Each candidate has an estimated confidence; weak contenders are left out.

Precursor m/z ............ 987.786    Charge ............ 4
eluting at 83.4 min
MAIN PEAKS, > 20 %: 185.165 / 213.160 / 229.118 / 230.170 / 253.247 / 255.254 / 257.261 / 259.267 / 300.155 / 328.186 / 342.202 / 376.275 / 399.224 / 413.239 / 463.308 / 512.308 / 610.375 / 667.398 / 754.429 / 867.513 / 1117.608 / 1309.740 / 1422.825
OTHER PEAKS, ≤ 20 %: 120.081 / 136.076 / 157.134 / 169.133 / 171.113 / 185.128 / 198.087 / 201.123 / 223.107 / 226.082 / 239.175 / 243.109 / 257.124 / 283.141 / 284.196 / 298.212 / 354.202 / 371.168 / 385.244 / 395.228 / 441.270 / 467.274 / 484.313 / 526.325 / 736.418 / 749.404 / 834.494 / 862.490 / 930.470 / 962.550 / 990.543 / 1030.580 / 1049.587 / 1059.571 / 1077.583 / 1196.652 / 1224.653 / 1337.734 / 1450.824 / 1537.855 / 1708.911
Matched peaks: 120.081 (imm(F)), 136.076 (imm(Y)), 157.134 (internal LA-CO), 185.128 (internal LA), 185.165 (a2), 201.123 (internal LS), 213.160 (b2), 229.118 (internal LD), 230.170 (tag ion), 243.109 (internal NQ), 257.124 (internal QQ), 283.141 (internal PGQ), 298.212 (internal LAI), 300.155 (internal DLA), 328.186 (b3), 342.202 (internal LDL), 371.168 (internal QNQ), 376.275 (y1), 413.239 (internal LDLA), 441.270 (b4), 463.308 (y2), 467.274 (internal PVNR), 484.313 (a5), 512.308 (b5), 610.375 (y3), 667.398 (y4), 736.418 (y5-H2O), 754.429 (y5), 867.513 (y6), 1030.580 (y7), 1117.608 (y8)
Ranking:
- VLDLAIPVNRPGQLQSFLLSGNQNQQSYLSGFSK[TMT6plex]: very likely
PTMs: a TMT 6/10/11-plex tag on K34 | Chemical formula: C174[13C]4H284N47[15N]O53 | Theoretical neutral mass: 3947.1108 Da | Intensity explained: 65% | Cleavages seen: 12 of 33 | Observed mass: 3947.115 Da | Order not shown by the fragments: V1-L2, I6-Q26

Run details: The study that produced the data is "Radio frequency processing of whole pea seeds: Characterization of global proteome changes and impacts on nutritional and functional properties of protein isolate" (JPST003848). organism=Lathyrus oleraceus subsp. oleraceus. The sample: material: seed protein isolate. The proteins were cleaved with trypsin. The mass spectrometer was Q Exactive.